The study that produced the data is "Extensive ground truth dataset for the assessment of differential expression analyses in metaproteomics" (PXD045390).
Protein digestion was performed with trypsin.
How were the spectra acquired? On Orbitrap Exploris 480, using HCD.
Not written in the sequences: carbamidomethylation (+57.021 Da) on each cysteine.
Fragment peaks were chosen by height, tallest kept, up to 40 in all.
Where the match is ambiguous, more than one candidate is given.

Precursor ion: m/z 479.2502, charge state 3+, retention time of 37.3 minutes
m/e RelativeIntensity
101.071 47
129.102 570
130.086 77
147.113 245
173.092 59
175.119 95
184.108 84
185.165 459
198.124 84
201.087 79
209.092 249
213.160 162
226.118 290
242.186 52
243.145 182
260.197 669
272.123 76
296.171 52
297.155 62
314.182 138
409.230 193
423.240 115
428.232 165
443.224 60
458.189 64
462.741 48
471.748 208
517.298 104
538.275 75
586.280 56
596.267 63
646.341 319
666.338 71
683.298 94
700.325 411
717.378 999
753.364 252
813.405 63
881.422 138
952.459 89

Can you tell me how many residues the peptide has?
A total of 13 residues.

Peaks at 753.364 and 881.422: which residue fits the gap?
That is a gap of 128.058, so it matches glutamine (Q) (residue mass 128.059).

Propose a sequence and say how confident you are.
IVEAAAQSQEPHR
P(correct): 0.99

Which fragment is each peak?
imm(Q): 101.071
y1: 175.119
a2: 185.165
b2: 213.160
internal EAA: 272.123
y3: 409.230
y4: 538.275
y5: 666.338
y6: 753.364
y7: 881.422
y8: 952.459